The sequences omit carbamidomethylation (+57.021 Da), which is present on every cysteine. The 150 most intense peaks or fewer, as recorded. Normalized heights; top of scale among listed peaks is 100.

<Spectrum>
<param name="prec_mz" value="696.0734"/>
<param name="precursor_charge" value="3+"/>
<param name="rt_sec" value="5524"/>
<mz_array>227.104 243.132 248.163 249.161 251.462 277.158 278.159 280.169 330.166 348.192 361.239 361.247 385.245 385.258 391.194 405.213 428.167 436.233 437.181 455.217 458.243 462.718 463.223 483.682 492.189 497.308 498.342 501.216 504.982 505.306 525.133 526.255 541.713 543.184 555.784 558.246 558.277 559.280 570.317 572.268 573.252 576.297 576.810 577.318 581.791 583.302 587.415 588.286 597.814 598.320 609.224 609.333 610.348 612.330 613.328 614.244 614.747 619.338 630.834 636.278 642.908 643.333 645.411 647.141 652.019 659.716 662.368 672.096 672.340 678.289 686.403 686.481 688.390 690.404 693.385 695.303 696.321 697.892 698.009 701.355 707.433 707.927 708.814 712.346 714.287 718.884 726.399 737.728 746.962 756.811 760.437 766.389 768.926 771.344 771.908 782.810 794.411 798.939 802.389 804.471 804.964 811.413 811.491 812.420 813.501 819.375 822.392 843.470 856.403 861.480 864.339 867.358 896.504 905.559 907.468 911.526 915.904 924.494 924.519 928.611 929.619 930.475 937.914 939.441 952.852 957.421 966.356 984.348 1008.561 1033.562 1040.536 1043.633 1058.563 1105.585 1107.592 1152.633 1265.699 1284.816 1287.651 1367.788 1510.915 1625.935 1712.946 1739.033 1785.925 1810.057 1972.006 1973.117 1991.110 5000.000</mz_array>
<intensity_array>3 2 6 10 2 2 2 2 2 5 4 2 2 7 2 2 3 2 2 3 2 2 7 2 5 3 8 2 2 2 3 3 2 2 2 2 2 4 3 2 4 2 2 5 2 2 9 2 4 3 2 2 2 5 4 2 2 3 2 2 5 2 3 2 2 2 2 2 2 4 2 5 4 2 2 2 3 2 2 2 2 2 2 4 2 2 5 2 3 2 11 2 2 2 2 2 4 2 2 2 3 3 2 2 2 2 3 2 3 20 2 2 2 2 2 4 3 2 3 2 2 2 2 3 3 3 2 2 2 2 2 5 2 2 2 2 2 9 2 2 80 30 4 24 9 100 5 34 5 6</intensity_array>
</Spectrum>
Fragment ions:
227.10  internal PE
243.13  internal EL
248.16  y2
249.16  a2
277.16  b2
348.19  b3
361.24  y3
455.22  internal LDPE
576.30  b5
587.42  y5
642.91  y11^2+
686.48  y6
690.40  p-NH3^3+
707.43  y12^2+
746.96  y13-H2O^2+
802.39  b7
804.47  y14-H2O^2+
804.96  y14-NH3^2+
911.53  b16-NH3^2+
928.61  y8
1043.63  y9
1284.82  y11
1287.65  b11
1510.92  y13
1625.94  y14
1739.03  y15
1810.06  y16
1973.12  y17
Proposed peptides:
- LYALDPELKDELVLIITK (0.98)
Modifications: none
Molecular formula: C98H164N20O29
Precursor mass error: +0.5 ppm
Intensity explained: 51%
Bond coverage: 14 of 17
Precursor neutral mass: 2085.198 Da

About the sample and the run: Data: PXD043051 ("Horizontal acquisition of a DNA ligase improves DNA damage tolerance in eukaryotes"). Origin (species): Adineta vaga. For digestion, trypsin was used. The peptides were measured on timsTOF Pro.